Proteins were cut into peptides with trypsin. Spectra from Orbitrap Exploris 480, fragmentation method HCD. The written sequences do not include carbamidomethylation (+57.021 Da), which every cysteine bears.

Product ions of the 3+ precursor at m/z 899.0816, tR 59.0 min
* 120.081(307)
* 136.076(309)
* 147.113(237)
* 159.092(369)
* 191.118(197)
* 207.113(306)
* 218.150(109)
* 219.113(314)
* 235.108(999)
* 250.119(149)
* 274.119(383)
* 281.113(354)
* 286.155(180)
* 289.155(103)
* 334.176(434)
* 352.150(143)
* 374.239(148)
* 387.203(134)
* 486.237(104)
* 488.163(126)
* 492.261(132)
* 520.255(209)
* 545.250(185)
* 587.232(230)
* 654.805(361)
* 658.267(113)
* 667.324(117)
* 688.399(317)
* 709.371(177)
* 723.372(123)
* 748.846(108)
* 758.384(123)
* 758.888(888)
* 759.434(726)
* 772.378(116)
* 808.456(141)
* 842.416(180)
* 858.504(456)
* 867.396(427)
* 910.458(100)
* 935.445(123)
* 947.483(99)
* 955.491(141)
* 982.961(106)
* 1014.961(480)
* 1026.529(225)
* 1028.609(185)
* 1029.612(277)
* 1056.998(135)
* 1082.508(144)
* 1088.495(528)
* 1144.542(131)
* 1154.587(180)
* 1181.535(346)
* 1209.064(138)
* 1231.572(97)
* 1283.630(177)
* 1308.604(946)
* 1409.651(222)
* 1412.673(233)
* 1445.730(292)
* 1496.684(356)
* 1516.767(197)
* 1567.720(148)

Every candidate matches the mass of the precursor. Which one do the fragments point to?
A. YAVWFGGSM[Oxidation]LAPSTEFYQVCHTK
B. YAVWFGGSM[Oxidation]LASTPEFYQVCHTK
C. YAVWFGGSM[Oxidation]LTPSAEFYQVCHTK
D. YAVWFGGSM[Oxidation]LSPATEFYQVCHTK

Answer: B
Count of matched b and y ions: 15 for A, 18 for B, 13 for C and 13 for D.

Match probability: 99%
Assigned peaks: 120.081 Imm-F, 136.076 Imm-Y, 147.113 y1, 159.092 Imm-W, 207.113 a2, 235.108 b2, 286.155 internal VW, 334.176 b3, 492.261 a4, 520.255 b4, 545.250 y4, 654.805 y10(2+), 667.324 b5, 748.846 y12(2+), 772.378 y6, 935.445 y7, 982.961 y18-CH4SO(2+), 1014.961 y18(2+), 1082.508 y8, 1088.495 y19(2+), 1181.535 y20(2+), 1308.604 y10, 1409.651 y11, 1496.684 y12, 1567.720 y13